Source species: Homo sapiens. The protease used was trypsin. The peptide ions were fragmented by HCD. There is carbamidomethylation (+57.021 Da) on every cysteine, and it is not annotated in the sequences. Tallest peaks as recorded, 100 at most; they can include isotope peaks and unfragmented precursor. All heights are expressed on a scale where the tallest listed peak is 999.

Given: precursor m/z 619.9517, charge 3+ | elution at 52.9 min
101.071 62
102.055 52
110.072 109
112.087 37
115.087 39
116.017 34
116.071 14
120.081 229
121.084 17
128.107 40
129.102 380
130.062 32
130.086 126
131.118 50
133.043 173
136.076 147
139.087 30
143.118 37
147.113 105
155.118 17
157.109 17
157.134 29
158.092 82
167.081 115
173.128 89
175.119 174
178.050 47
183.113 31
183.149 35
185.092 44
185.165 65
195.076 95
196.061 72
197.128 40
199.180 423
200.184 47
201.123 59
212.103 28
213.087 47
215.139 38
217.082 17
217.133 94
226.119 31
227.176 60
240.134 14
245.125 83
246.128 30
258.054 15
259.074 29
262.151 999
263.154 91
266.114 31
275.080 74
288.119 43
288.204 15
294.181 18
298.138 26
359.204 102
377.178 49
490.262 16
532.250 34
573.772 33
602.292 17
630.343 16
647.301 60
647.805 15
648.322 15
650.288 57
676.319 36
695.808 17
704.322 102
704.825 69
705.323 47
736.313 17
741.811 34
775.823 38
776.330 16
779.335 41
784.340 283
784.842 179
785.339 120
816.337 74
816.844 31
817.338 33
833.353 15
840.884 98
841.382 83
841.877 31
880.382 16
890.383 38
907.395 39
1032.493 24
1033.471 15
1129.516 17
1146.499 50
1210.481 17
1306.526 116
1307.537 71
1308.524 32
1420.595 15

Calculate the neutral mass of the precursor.
It comes to 1856.833 Da, via (m/z − 1.00728) × 3.

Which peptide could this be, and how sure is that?
LLCNFM(+15.99)RQECLDSR
Reliability: 0.99

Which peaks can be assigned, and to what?
101.071: immonium Q, 102.055: immonium E, 112.087: immonium R-NH3, 120.081: immonium F, 121.084: immonium F+i, 133.043: immonium C(cam), 157.109: y1-H2O, 158.092: y1-NH3, 175.119: y1, 199.180: a2, 200.184: a2+i, 227.176: b2, 245.125: y2-NH3, 246.128: y2-NH3+i, 262.151: y2, 263.154: y2+i, 377.178: y3, 490.262: y4, 532.250: y8^2, 648.322: b5, 650.288: y5, 779.335: y6, 784.340: y12-CH4SO^2, 784.842: y12-CH4SO^2+i, 785.339: y12-CH4SO^2+2i, 816.337: y12^2, 816.844: y12^2+i, 817.338: y12^2+2i, 907.395: y7

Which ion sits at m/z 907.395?
At m/z 907.395 the ion is y7, which denotes the last 7 residues (QECLDSR), charge 1+.

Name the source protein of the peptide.
Proteasome subunit alpha type-1 (PSMA1, P25786), residues 83 to 96.

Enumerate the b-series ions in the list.
b2 and b5.